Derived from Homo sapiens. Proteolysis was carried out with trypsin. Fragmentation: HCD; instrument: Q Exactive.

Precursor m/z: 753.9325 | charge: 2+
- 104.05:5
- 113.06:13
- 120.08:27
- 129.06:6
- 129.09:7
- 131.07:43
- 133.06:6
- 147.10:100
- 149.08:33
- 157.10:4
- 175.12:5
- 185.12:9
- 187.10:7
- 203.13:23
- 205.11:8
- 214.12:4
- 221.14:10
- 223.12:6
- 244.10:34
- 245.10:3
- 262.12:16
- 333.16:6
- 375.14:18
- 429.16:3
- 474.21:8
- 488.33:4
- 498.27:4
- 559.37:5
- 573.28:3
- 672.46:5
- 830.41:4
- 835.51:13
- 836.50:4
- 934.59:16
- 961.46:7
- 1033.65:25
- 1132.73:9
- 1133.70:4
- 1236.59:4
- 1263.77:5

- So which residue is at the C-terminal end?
  Residue: arginine (R).

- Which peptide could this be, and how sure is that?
  DQMVVVYLASLIR (confidence 0.99)

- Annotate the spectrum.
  {"immonium M": 104.05, "y1": 175.12, "b2": 244.10, "b3": 375.14, "b4": 474.21, "y5": 559.37, "b5": 573.28, "y7": 835.51, "y8": 934.59, "y9": 1033.65, "y10": 1132.73, "y11": 1263.77}